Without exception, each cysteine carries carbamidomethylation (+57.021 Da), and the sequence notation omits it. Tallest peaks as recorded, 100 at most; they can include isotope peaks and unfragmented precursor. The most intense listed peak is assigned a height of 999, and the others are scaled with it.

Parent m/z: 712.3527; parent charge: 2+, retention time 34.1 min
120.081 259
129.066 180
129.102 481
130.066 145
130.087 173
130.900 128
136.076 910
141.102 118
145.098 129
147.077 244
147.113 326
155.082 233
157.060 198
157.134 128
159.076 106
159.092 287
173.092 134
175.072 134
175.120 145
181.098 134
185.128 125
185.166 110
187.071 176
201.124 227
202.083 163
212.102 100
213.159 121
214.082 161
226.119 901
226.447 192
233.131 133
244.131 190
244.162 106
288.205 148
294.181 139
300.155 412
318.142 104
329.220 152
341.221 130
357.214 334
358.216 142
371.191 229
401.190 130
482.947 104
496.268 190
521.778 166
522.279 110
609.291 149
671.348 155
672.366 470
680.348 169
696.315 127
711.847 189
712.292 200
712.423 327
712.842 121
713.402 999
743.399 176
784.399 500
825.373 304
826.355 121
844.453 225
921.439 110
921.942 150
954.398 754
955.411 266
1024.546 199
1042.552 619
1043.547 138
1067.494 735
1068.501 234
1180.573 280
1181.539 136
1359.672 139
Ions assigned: [(147.113, "y1 +K"), (294.181, "y2 +F"), (609.291, "y5 +ADE"), (696.315, "y6 +S"), (825.373, "y7 +E"), (954.398, "y8 +E"), (1067.494, "y9 +I"), (1180.573, "y10 +L"), (173.092, "b2 +AT"), (244.131, "b3 +A"), (357.214, "b4 +L"), (129.102, "y1-H2O"), (130.087, "y1-NH3"), (155.082, "b2-H2O"), (226.119, "b3-H2O"), (145.098, "a2"), (329.220, "a4"), (120.081, "imm(F)"), (358.216, "b4+i"), (1068.501, "y9+i")]
Proposed peptide: ATALIEESADEFK
Est. probability: 99%
Mods: none; Formula: C62H98N14O24; Theoretical neutral mass: 1422.6878 Da; Precursor mass error: +2.1 ppm; Backbone bonds with an ion: 9 of 12

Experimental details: Conditions of this sample: organism: Mycobacterium smegmatis; material: cell lysate immunoprecipitate; treatment: anti-FLAG pull-down; time: 12 h growth. Peptides were generated by digestion with trypsin. Precursors were fragmented using HCD; instrument: orbitrap.